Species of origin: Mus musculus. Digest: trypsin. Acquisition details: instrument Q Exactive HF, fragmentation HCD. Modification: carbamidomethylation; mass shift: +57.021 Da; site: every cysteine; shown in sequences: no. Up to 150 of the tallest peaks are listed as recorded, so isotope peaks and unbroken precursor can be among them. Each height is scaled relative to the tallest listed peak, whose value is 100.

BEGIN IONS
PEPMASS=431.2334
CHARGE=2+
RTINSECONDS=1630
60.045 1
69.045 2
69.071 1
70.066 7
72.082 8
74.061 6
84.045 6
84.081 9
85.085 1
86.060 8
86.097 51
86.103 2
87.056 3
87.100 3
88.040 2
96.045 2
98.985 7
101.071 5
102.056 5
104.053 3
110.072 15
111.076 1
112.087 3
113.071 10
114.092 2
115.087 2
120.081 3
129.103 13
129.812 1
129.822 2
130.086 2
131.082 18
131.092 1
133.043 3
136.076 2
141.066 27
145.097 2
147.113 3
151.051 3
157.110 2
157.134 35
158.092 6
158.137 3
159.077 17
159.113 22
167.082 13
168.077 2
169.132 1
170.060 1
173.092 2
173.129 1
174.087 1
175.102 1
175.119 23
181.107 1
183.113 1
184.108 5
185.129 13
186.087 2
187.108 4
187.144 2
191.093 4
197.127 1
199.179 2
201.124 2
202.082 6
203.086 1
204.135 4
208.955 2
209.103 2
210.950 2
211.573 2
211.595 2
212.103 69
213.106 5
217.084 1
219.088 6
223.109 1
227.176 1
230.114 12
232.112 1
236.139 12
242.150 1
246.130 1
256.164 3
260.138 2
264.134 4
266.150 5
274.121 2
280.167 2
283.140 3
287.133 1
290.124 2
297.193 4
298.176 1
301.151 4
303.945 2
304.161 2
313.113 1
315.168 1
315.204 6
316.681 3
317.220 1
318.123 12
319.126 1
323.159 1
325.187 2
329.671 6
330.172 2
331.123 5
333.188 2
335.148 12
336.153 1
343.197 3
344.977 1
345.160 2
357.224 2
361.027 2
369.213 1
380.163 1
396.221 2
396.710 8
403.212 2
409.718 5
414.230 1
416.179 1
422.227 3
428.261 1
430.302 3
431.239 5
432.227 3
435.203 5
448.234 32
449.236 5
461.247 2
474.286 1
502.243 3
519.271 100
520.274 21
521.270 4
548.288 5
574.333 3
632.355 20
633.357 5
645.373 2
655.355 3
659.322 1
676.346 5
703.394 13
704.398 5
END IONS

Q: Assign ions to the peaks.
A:
ion	m/z
T immonium	74.061
L/I immonium	86.097
L/I immonium M+1	87.100
R-NH3 immonium	112.087
a2+	131.082
C(cam) immonium	133.043
b2-H2O+	141.066
internal TA-CO	145.097
y1-H2O+	157.110
internal AI-CO	157.134
y1-NH3+	158.092
internal AI-CO M+1	158.137
b2+	159.077
internal TA	173.092
y1+	175.119
internal AI	185.129
b3-H2O+	212.103
b3-H2O+ M+1	213.106
b3+	230.114
internal AIA	256.164
y4++	260.138
internal IC	274.121
a4+	315.204
y5++	316.681
y2-NH3+	318.123
y2-NH3+ M+1	319.126
b4-H2O+	325.187
y2+	335.148
y2+ M+1	336.153
b4+	343.197
internal AIC	345.160
b5-H2O+	396.221
prec-H2O++	422.227
y3+	448.234
y3+ M+1	449.236
y4-NH3+	502.243
y4+	519.271
y4+ M+1	520.274
y5+	632.355
y5+ M+1	633.357
y6+	703.394
y6+ M+1	704.398

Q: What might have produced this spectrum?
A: GTAIAICR
Confidence: confident, 99%

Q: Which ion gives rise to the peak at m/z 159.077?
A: The ion b2+ gives the peak at m/z 159.077; it corresponds to the first 2 residues (GT), charge 1+.

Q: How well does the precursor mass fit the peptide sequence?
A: The calculated m/z is 431.2342, so the error is -1.8 ppm.

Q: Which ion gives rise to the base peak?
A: Ion: y4+. m/z: 519.271. Corresponds to the last 4 residues (AICR), charge 1+.

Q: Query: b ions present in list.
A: b2, b3 and b4.